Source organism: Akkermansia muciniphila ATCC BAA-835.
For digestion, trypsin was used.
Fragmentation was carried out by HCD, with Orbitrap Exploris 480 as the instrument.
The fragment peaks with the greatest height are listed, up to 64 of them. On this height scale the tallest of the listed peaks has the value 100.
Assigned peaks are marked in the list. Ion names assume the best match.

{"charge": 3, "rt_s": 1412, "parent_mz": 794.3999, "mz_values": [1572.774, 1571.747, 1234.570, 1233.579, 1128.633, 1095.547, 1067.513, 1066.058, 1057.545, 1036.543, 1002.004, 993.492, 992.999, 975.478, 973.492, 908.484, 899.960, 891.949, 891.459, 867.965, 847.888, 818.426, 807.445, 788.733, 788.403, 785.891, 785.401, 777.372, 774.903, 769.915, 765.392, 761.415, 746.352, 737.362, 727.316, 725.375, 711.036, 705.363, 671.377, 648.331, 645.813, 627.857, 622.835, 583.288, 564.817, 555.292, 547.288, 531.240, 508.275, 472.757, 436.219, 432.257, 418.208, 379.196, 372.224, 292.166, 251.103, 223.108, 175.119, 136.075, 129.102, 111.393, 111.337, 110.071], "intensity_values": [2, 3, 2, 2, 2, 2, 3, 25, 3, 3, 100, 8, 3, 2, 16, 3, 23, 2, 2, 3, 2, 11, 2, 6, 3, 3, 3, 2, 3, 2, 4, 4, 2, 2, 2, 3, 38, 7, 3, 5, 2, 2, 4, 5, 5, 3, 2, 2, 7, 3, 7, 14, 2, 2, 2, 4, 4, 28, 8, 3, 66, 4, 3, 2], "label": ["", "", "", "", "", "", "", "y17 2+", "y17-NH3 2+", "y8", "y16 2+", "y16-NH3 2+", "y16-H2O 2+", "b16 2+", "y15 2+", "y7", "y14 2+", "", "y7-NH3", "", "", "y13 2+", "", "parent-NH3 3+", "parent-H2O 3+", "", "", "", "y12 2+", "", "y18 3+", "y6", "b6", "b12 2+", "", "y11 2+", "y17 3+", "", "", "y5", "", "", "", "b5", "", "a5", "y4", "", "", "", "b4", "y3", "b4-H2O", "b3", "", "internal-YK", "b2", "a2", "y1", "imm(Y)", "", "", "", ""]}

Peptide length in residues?
19 residues long.

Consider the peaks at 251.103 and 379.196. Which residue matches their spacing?
The spacing of 128.093 matches lysine (K), whose residue mass is 128.095.

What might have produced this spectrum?
SYKGFYSVRQEQFLTDKER [high]